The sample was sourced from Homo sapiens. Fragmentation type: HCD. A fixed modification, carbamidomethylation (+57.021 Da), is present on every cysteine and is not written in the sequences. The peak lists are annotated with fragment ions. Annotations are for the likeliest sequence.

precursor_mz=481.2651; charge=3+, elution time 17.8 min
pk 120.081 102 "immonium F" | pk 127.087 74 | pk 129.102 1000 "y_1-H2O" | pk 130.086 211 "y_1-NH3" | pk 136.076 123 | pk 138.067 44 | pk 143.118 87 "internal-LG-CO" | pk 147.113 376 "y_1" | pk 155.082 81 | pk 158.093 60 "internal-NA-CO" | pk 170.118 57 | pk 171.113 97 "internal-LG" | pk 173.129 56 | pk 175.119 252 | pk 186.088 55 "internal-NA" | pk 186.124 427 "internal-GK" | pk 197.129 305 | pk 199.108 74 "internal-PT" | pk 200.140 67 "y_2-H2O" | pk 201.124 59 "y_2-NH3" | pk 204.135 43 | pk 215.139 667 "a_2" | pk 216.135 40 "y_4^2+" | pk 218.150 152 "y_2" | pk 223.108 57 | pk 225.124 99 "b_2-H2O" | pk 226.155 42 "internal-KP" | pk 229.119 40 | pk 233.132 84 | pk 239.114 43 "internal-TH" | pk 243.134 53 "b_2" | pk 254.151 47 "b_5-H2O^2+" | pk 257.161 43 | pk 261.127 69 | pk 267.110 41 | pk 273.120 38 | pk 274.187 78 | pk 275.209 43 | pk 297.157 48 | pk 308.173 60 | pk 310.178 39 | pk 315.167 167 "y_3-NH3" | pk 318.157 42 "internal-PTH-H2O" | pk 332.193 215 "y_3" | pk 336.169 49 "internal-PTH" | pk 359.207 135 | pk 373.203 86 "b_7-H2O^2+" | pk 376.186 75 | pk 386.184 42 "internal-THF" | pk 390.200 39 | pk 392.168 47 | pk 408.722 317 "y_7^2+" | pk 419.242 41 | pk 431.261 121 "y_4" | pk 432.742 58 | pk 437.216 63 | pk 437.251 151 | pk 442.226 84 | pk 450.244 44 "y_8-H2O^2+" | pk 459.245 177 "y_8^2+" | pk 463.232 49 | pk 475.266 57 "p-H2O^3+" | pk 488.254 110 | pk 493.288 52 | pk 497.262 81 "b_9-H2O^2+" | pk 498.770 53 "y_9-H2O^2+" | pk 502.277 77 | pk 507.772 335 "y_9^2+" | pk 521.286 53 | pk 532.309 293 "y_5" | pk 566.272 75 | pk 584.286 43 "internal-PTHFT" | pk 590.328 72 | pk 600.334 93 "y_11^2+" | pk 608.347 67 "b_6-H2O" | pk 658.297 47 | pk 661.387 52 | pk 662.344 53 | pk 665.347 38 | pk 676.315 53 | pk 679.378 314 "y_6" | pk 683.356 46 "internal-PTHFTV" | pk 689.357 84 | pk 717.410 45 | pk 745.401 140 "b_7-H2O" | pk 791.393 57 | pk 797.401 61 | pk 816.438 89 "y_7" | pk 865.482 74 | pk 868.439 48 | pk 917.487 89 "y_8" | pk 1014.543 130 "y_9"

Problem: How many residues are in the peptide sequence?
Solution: The peptide is 13 residues long.

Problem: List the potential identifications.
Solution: ELGKPTHFTVNAK
Match confidence: high, 99%

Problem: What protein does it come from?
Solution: Filamin-A (FLNA, P21333), residues 888 to 900.

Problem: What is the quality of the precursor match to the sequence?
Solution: Computed m/z 481.2648, giving +0.7 ppm error.

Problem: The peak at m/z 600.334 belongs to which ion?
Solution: At m/z 600.334: y_11^2+, corresponding to the last 11 residues (GKPTHFTVNAK), charge 2+.

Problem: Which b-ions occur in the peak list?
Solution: b2.